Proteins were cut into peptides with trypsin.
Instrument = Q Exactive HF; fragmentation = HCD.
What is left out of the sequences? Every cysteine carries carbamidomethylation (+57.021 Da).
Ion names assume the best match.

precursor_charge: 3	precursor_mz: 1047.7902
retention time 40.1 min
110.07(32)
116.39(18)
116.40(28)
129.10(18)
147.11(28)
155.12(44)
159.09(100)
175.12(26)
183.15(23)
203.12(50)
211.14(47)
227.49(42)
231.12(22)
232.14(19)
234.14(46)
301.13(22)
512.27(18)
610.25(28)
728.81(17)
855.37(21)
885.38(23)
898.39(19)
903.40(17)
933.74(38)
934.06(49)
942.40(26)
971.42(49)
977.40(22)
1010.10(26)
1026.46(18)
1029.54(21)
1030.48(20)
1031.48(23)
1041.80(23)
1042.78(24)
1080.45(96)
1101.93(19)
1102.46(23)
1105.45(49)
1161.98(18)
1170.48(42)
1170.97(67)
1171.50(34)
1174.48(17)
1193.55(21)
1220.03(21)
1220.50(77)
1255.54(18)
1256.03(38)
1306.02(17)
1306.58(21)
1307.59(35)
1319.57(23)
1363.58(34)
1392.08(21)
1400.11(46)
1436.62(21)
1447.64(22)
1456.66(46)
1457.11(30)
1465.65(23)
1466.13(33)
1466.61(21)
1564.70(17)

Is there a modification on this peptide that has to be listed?
No, nothing to report.

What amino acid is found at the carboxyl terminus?
Lysine (K).

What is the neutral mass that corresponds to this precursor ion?
M = (m/z − 1.00728) × 3 = 3140.349 Da.

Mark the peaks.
[(147.11, "y1"), (234.14, "y2"), (610.25, "y5"), (885.38, "y7"), (942.40, "y8"), (1105.45, "y9"), (1220.50, "y10"), (1319.57, "y11"), (728.81, "y12(2+)"), (1101.93, "y18(2+)"), (1170.48, "y19(2+)"), (1220.03, "y20(2+)"), (1255.54, "y21(2+)"), (231.12, "b2"), (129.10, "y1-H2O"), (1161.98, "y19-NH3(2+)"), (203.12, "a2"), (110.07, "imm H"), (159.09, "imm W"), (1256.03, "y21(2+) 13C")]

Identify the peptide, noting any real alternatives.
1) VMWNTAVHSEFMHDHVDYGFQSCESK: very likely, 90%

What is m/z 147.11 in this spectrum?
The peak at m/z 147.11 is the ion y1, which here means the last residue (K), charge 1+.

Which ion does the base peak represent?
m/z 159.09, ion imm W, the immonium ion of tryptophan.

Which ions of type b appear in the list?
b2.

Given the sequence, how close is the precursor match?
The error is +8.7 ppm, given a calculated m/z of 1047.7811.